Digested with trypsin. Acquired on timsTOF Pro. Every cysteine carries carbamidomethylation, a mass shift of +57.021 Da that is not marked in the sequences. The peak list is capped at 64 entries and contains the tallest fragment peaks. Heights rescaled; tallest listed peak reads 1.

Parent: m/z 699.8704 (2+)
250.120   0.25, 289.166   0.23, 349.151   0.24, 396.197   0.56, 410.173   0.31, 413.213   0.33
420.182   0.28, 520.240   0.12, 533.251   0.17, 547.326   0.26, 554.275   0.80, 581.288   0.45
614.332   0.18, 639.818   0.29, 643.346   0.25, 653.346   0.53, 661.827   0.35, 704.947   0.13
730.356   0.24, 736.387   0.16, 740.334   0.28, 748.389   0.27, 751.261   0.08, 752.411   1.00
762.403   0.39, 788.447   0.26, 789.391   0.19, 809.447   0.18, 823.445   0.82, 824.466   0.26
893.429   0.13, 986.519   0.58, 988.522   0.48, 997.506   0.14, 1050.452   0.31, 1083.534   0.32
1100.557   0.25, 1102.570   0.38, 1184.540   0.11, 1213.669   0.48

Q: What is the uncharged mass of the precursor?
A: The expression (m/z − 1.00728) × 2 evaluates to 1397.726 Da.

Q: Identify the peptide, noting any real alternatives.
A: NALNYAVVQHNR - confident

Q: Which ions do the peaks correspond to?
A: 752.411 [y6], 823.445 [y7], 554.275 [y4], 986.519 [y8], 653.346 [y5], 413.213 [b4], 1083.534 [y9-NH3], 1100.557 [y9], 349.151 [int(NYA)], 289.166 [y2]

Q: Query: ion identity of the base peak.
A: m/z 752.411 is due to y6, that is, the last 6 residues (VVQHNR), charge 1+.

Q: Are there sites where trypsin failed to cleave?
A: Count: 0.

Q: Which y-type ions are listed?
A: y2, y4, y5, y6, y7, y8 and y9.

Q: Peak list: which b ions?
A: b4.